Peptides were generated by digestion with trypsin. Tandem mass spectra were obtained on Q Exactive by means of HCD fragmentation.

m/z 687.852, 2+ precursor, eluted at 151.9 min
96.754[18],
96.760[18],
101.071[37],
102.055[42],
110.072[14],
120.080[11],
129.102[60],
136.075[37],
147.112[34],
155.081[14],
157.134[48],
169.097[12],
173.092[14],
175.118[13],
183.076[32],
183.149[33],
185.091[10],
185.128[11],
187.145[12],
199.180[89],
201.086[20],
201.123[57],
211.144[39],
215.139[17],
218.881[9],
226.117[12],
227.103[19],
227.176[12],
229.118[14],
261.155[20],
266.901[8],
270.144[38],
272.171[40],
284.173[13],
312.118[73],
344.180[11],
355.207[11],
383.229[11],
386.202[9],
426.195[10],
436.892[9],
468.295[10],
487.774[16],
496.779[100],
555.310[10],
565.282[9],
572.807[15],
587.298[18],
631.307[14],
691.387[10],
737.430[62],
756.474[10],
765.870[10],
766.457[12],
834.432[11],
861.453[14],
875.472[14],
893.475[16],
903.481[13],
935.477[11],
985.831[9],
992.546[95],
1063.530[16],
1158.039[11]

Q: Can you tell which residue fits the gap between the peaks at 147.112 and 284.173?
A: The gap equals 137.061 and corresponds to histidine (H), which has a residue mass of 137.059.

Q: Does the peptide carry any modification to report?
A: Yes - cyclisation to pyroglutamate on the N-terminus.

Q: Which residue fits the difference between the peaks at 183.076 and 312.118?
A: The two peaks differ by 129.042; this matches glutamate (E), residue mass 129.043.

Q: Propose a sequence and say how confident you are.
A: (-17.03)-QAEAPENAILAHK - 99%

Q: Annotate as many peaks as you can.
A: 101.071 is Q immonium, 102.055 is E immonium, 110.072 is H immonium, 129.102 is y1-H2O, 147.112 is y1, 155.081 is a2, 183.076 is b2, 284.173 is y2, 312.118 is b3, 355.207 is y3, 468.295 is y4, 487.774 is y9-H2O²⁺, 496.779 is y9²⁺, 766.457 is y7, 992.546 is y9

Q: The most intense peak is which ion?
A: Identity of m/z 496.779: y9²⁺ - the last 9 residues (PENAILAHK), charge 2+.

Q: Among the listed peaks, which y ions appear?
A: y1, y2, y3, y4, y7 and y9.

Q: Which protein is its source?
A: von Willebrand factor A domain-containing protein 8 (TRIADDRAFT_52086, B3RLQ7, Trichoplax adhaerens), residues 860 to 872.